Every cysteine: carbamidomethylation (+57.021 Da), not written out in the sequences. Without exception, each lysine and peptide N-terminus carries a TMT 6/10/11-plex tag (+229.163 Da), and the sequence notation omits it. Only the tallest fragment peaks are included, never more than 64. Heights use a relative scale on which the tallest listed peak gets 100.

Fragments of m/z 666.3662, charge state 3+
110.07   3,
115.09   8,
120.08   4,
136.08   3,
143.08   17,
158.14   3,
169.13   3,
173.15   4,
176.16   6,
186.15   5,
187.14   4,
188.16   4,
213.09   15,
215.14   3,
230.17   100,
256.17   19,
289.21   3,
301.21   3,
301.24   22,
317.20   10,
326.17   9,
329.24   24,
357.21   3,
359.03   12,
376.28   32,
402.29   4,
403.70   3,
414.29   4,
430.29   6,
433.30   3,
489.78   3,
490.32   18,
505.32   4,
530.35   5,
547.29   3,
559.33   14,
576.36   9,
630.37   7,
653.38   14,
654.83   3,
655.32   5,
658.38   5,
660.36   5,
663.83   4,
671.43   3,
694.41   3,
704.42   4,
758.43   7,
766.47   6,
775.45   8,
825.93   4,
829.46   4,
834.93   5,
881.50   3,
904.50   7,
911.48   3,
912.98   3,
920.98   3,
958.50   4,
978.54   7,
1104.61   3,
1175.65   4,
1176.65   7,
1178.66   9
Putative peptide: no peptide assigned

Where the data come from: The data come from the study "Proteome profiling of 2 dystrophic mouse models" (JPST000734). This sample is of Mus musculus origin. Conditions of this sample: strain: C57BL/6 background; material: tibialis anterior muscle; health: mixed: healthy and Duchenne muscular dystrophy models; time: 80 weeks of age; multiplexed genotypes: wild type, mdx, mdx52 (3 mice each); fraction: IEF fraction 53. Proteins were subjected to digestion with trypsin. Instrument = Q Exactive; fragmentation = HCD.